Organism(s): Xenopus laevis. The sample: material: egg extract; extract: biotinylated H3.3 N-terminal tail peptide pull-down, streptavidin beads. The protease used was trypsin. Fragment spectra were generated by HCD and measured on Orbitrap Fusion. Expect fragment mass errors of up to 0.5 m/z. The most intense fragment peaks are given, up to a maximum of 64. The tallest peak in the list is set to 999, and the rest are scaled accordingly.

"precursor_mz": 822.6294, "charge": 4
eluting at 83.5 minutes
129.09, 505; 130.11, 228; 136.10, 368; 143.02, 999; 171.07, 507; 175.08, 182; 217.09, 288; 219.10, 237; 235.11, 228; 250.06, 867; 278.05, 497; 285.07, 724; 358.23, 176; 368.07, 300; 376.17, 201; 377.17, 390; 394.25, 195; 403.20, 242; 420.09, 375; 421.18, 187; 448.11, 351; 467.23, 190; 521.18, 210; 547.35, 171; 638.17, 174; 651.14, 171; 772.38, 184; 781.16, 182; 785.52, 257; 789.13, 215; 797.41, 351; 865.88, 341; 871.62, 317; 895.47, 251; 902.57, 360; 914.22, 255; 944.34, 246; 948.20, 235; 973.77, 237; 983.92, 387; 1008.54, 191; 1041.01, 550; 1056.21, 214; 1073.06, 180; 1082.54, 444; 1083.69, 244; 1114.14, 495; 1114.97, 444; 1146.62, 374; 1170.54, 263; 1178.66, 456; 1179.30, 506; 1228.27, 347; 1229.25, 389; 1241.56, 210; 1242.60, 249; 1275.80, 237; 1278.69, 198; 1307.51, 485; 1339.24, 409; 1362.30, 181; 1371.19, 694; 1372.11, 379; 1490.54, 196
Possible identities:
#1 AVNYVGAGTVEFIMDSKHNFYFM(ox)EMNTR	fair
#2 AVNYVGAGTVEFIMDSKHNFYFMEM(ox)NTR	speculative
Positional isomers that this scan does not fully resolve.
Peak labels (top candidate): 175.08 -> y1 | 521.18 -> y4 | 797.41 -> y6 | 944.34 -> y7 | 983.92 -> y15 2+ | 1114.14 -> y17 2+ | 1178.66 -> y18 2+ | 1228.27 -> y19 2+ | 1278.69 -> y20 2+ | 1307.51 -> y21 2+ | 895.47 -> y22 3+ | 1371.19 -> y23 2+ | 1073.06 -> y27 3+ | 171.07 -> b2 | 285.07 -> b3 | 448.11 -> b4 | 547.35 -> b5 | 1362.30 -> y23-H2O 2+ | 1008.54 -> b19-H2O 2+ | 143.02 -> a2 | 136.10 -> immonium Y